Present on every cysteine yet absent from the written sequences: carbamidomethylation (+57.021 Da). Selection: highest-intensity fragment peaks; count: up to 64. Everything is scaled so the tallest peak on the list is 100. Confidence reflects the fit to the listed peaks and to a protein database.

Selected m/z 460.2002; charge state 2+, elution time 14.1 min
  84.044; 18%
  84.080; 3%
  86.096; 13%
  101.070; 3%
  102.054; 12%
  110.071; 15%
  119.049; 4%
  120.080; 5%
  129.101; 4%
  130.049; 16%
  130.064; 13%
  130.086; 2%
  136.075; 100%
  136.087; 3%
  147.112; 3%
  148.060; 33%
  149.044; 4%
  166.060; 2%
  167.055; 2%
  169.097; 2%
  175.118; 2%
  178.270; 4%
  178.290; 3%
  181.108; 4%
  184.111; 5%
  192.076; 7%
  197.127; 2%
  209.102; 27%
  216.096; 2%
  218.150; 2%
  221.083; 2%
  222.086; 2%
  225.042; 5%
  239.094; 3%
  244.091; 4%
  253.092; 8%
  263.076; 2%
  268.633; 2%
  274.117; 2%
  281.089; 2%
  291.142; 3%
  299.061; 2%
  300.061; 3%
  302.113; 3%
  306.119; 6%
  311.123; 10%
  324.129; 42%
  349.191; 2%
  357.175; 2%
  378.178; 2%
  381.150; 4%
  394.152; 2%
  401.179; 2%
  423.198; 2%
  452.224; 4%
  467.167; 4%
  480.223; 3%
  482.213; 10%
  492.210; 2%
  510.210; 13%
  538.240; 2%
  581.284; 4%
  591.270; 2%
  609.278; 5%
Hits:
- AHDWVYE (95%)
Mods: none | Calculated mass: 918.3872 Da | Bond coverage: 5 of 6 | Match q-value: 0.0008 | Cleavage: one end was not made by the enzyme | Order not shown by the fragments: A1-H2
Peak annotations: 148.060 -> y1 +E; 311.123 -> y2 +Y; 209.102 -> b2 +AH; 324.129 -> b3 +D; 510.210 -> b4 +W; 609.278 -> b5 +V; 130.049 -> y1-H2O; 306.119 -> b3-H2O; 591.270 -> b5-H2O; 181.108 -> a2; 482.213 -> a4; 581.284 -> a5; 253.092 -> internal-HD; 274.117 -> internal-DW-CO; 302.113 -> internal-DW; 401.179 -> internal-DWV; 538.240 -> internal-HDWV; 84.044 -> E-H2O immonium; 102.054 -> E immonium; 110.071 -> H immonium; 136.075 -> Y immonium

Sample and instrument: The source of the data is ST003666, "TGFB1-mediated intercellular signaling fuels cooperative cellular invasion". The sample was obtained from Homo sapiens. The sample: material: conditioned medium; strain: leader subpopulation. Digestion: trypsin. Tandem mass spectra were obtained on Thermo Orbitrap Fusion Lumos Tribrid by means of HCD fragmentation.